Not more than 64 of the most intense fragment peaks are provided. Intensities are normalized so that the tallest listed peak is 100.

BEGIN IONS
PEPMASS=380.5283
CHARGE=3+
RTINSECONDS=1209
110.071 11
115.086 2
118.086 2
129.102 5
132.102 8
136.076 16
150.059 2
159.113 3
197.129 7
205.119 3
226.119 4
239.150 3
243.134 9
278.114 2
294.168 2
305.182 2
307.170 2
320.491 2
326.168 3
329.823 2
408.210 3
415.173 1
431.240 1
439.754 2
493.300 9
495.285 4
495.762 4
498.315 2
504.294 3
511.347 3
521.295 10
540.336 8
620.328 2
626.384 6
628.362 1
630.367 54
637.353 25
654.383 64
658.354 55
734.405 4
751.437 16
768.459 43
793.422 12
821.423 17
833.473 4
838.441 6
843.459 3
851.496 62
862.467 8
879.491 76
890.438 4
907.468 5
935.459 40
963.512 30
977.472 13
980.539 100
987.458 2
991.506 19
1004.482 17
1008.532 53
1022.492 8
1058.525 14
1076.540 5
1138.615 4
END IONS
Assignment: HRNIHYNSV
Confidence in the match: 0.99
Modifications: none | Formula: C49H74N18O14 | Precursor error: -0.1 ppm | Protein: OTU domain-containing protein 5 (OTUD5, Q96G74) | Residues: 330-338 | Species: Homo sapiens | Measured neutral mass: 1138.563 Da | Order not fixed by the main ion series: H1-R2
What each peak is:
  110.071 immonium H
  118.086 y1
  136.076 immonium Y
  205.119 y2
  294.168 b2
  408.210 b3
  415.173 HYN internal
  493.300 a4
  521.295 b4
  658.354 b5
  793.422 a6
  821.423 b6
  907.468 a7
  935.459 b7
  1004.482 b8-H2O
  1022.492 b8

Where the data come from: Sample origin: Homo sapiens. Sample conditions: material: primary tumor tissue (colon); clinical group: colorectal adenocarcinoma; extract: HLA class I peptides (W6/32 immunoprecipitation). No protease was used to prepare these peptides. The instrument was Orbitrap Ascend.